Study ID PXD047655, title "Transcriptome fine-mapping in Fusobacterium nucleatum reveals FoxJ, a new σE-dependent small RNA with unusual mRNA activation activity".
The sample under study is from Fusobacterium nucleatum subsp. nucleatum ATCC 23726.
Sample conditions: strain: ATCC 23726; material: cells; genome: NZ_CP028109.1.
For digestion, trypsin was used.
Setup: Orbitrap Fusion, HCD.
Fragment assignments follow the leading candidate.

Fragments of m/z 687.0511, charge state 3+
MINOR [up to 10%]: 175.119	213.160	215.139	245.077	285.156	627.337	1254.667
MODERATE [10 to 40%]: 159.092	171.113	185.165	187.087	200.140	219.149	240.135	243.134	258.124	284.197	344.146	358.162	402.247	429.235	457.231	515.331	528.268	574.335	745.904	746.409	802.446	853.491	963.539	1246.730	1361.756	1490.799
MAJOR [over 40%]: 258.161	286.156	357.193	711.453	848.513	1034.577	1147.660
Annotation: 175.12 (y1 +R) | 402.25 (y3 +LN) | 515.33 (y4 +L) | 711.45 (y6 +PV) | 848.51 (y7 +H) | 963.54 (y8 +D) | 1034.58 (y9 +A) | 1147.66 (y10 +I) | 574.34 (y10++) | 1246.73 (y11 +V) | 1361.76 (y12 +D) | 1490.80 (y13 +E) | 745.90 (y13++) | 802.45 (y14++ +I) | 286.16 (b2 +VW) | 357.19 (b3 +A) | 258.16 (a2) | 171.11 (internal AV) | 185.17 (internal VI-CO) | 213.16 (internal VI) | 215.14 (internal IE-CO) | 243.13 (internal IE) | 245.08 (internal ED) | 258.12 (internal WA) | 284.20 (internal AVI) | 344.15 (internal EDV) | 358.16 (internal IED) | 457.23 (internal VIED) | 159.09 (W immonium) | 746.41 (y13++ isotope)
Interpretation: VWAVIEDVIADHPVLLNR
Match confidence: very high
Molecular formula: C95H151N25O26
Precursor mass error: +2.6 ppm
From protein: DNA-directed RNA polymerase subunit beta' (rpoC, Q8RHI7)
Protein positions: 397-414
Neutral mass: 2058.131 Da
Order not shown by the fragments: V1-W2, P13-V14, L16-N17